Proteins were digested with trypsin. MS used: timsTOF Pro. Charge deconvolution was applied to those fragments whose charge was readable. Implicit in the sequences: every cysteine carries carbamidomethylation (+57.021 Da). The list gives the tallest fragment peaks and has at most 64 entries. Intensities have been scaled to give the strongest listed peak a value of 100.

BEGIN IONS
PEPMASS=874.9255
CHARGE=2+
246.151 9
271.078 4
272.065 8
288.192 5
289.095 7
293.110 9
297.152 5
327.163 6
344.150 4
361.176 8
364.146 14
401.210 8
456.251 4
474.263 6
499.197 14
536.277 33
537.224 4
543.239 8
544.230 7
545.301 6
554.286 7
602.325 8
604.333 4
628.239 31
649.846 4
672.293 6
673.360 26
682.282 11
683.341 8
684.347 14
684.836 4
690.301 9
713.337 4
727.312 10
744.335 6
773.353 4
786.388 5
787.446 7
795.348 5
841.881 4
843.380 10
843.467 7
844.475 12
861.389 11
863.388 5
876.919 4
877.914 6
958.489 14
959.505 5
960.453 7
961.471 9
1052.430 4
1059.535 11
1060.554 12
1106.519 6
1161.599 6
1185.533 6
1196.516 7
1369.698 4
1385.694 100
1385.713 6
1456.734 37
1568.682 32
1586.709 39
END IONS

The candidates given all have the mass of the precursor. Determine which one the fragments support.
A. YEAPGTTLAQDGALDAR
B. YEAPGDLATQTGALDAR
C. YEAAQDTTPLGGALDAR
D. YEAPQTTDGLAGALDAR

Final answer: D, YEAPQTTDGLAGALDAR. The b and y ion matches total 8 for A, 8 for B, 8 for C and 13 for D.

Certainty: 99%
Fragment matches:
y2	246.15
y3	361.18
y4	474.26
y5	545.30
y6	602.33
y7	673.36
y9	843.47
y10	958.49
y11	1059.54
y14	1385.69
y15	1456.73
b2	293.11
b3	364.15
b6	690.30
y3-NH3	344.15
y4-H2O	456.25
y14-H2O++	684.35
y14-NH3++	684.84
b6-H2O	672.29
b7-H2O	773.35
internal APQ	297.15
internal PQT	327.16
internal PQTTD	543.24